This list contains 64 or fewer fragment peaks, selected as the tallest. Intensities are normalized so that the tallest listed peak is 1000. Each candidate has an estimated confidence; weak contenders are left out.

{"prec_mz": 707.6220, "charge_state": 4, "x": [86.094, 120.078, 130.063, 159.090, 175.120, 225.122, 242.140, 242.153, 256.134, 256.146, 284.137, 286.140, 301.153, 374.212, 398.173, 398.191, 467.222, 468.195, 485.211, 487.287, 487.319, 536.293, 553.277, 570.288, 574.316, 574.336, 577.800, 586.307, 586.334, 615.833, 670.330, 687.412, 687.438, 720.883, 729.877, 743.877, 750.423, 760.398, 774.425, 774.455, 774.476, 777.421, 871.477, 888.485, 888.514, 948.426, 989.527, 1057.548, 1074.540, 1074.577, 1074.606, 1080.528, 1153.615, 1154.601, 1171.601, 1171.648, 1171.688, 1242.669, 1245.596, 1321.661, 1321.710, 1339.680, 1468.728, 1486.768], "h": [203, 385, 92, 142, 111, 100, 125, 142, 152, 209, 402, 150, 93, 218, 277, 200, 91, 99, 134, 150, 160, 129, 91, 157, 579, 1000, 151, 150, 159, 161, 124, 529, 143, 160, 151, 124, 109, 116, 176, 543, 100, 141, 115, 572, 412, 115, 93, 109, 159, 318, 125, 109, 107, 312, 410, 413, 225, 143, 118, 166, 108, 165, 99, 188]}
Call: LQDGLLHITTC[Carbamidomethyl]SFVAPWNSLSLAQR, 0.99
Theoretical neutral mass: 2826.4487 Da; Mass error: +3.6 ppm; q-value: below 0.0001; Protein: Metalloproteinase inhibitor 1 (TIMP1, P01033); Residues: 112-136; Protein's organism: Homo sapiens; Measured neutral mass: 2826.459 Da; Residues whose order the peaks leave open: L1-Q2, D3-H7, I8-S12, S21-L22, A23-Q24
Assigned peaks: immonium L/I 86.09; immonium W 159.09; y1 175.12; b2-NH3 225.12; b2 242.15; int. DGL 286.14; y3 374.21; y5 574.34; y10-NH3^2 577.80; y10^2 586.31; b12^2 670.33; y6 687.41; b13^2 743.88; b7-NH3 760.40; y7 774.46; b7 777.42; y8-NH3 871.48; y8 888.49; y9-NH3 1057.55; y9 1074.58; b10-H2O 1074.61; y10-H2O 1153.62; y10-NH3 1154.60; y10 1171.60; y11 1242.67; b12-H2O 1321.66; b12 1339.68; b13-H2O 1468.73

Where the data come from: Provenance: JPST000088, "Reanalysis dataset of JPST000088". The sample was sourced from Homo sapiens. The digesting enzyme was trypsin. These spectra were measured on TripleTOF 5600.